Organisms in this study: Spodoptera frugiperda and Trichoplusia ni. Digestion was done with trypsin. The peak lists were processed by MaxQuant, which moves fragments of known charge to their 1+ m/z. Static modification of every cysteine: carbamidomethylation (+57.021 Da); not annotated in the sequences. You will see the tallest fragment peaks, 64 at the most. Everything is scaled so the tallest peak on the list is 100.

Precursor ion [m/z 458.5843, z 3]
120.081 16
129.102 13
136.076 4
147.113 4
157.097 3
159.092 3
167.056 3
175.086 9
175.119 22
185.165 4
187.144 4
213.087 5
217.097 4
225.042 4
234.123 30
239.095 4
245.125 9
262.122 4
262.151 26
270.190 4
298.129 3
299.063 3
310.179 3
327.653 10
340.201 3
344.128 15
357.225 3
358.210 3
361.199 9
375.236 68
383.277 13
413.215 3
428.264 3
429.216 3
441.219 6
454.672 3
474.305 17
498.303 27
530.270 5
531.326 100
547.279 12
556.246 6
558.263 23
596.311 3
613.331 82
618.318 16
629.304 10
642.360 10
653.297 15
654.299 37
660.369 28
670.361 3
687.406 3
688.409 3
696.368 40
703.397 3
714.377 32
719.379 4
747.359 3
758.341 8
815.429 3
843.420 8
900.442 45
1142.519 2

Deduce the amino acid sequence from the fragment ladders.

The precursor at m/z 458.5843, charge 3+, has a neutral mass of 1372.731 Da.

For the y series, read from the C-terminus and start from water plus a proton (19.018):
y1 175.119: +156.101 = R
y2 262.151: +87.032 = S
y3 375.236: +113.085 = L/I
y4 474.305: +99.069 = V
y5 531.326: +57.021 = G
y6 660.369: +129.043 = E
From: last y ion; to: whole peptide (MH+); difference: 713.37 = a gap, left open

In the b series, reading runs from the N-terminus and begins at a proton (1.007):
b2 270.190: +269.183 = possibly L/I + R (order not shown)
b3 383.277: +113.087 = L/I
b4 498.303: +115.026 = D
b5 613.331: +115.028 = D
b6 714.377: +101.046 = T
b7 843.420: +129.043 = E
b8 900.442: +57.022 = G

Together the steps give <269.183>LDDTEGVLSR, with each open stretch written as its mass. L stands for leucine or isoleucine, which have the same mass.

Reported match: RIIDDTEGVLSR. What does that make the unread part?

269.183 Da is RI, whose residues add up to 269.185.
Peptide mass: 1372.731 Da (calculated).

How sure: 99%
Peaks accounted for:
175.119	y1
262.151	y2
375.236	y3
474.305	y4
531.326	y5
660.369	y6
270.190	b2
383.277	b3
498.303	b4
613.331	b5
714.377	b6
843.420	b7
900.442	b8
245.125	y2-NH3
357.225	y3-H2O
358.210	y3-NH3
642.360	y6-H2O
696.368	b6-H2O
815.429	a7
129.102	int GV-CO
157.097	int GV